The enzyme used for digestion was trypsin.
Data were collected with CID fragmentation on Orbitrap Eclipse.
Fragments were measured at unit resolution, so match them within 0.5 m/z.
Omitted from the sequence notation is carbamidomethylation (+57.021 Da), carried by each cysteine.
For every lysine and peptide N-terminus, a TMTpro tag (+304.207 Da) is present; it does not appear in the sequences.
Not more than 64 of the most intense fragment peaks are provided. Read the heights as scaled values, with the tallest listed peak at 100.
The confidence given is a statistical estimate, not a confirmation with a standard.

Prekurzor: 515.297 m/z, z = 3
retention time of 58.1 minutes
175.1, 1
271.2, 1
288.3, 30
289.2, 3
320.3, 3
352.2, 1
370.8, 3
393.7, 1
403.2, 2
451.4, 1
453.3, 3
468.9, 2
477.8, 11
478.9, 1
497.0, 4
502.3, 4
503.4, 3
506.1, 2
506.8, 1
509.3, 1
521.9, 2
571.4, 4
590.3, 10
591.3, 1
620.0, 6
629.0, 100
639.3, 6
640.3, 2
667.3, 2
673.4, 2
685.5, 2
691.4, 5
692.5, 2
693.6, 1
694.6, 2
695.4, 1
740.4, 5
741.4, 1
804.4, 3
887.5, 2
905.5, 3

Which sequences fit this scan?
GLDTLTHVDLR
Est. probability: 99%

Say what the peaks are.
{"288.3": "y2", "403.2": "y3", "502.3": "y4", "639.3": "y5", "320.3": "y5^2+", "740.4": "y6", "370.8": "y6^2+", "477.8": "y8^2+", "590.3": "b3", "691.4": "b4", "804.4": "b5", "905.5": "b6", "453.3": "b6^2+", "521.9": "b7^2+", "571.4": "b8^2+", "629.0": "b9^2+", "620.0": "b9-H2O^2+", "591.3": "b3 13C", "640.3": "y5 13C", "692.5": "b4 13C", "741.4": "y6 13C"}

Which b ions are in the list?
b3, b4, b5, b6, b7, b8 and b9.

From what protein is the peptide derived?
Leucine-rich repeat LGI family member 4 (LGI4, Q8N135), residues 146 to 156.